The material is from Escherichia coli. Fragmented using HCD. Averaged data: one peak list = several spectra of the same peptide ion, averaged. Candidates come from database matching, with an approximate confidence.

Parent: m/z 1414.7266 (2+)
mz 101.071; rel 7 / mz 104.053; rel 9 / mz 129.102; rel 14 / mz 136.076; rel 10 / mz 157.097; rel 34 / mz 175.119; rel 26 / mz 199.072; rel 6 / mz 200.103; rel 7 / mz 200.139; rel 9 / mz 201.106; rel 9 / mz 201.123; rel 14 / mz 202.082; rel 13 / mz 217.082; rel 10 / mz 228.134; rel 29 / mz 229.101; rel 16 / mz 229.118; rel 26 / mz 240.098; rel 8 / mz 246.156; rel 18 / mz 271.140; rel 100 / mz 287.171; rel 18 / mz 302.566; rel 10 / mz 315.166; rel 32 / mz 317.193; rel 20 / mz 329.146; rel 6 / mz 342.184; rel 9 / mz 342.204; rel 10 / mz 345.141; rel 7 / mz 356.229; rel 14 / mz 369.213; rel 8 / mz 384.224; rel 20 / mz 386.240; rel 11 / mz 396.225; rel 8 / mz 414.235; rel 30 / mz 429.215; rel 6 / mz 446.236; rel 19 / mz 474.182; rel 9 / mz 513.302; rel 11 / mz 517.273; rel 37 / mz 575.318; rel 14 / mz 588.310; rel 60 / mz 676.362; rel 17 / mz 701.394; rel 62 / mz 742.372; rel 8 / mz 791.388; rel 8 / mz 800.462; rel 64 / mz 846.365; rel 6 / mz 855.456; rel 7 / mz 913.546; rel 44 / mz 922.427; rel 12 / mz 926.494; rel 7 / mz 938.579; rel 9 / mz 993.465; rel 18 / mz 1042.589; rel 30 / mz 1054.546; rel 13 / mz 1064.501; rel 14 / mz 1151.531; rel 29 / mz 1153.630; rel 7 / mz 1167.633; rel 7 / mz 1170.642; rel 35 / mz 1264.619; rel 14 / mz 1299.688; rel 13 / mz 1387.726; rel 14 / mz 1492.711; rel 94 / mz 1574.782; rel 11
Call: SGGLVVNDIAQLAGM[Oxidation]SEQEIVLAAEAAR
Confidence in the match: 99%
Modifications: oxidation on M15
Calculated monoisotopic mass: 2827.4386 Da
Bonds covered: 21 of 27
Fragment assignments:
- 175.119: y(1) +R
- 246.156: y(2) +A
- 317.193: y(3) +A
- 446.236: y(4) +E
- 517.273: y(5) +A
- 588.310: y(6) +A
- 701.394: y(7) +L
- 800.462: y(8) +V
- 913.546: y(9) +I
- 1042.589: y(10) +E
- 1170.642: y(11) +Q
- 1299.688: y(12) +E
- 202.082: b(3) +SGG
- 315.166: b(4) +L
- 414.235: b(5) +V
- 513.302: b(6) +V
- 742.372: b(8) +ND
- 855.456: b(9) +I
- 926.494: b(10) +A
- 1054.546: b(11) +Q
- 1167.633: b(12) +L
- 1153.630: y(11)-NH3
- 396.225: b(5)-H2O
- 287.171: a(4)
- 386.240: a(5)
- 199.072: SE-H2O internal
- 200.103: AQ internal
- 201.123: DI-CO internal
- 217.082: SE internal
- 228.134: GGL internal
- 229.118: DI internal
- 329.146: VND internal
- 342.204: EIV internal
- 345.141: SEQ internal
- 384.224: AQLA internal
- 474.182: SEQE internal
- 101.071: imm Q
- 104.053: imm M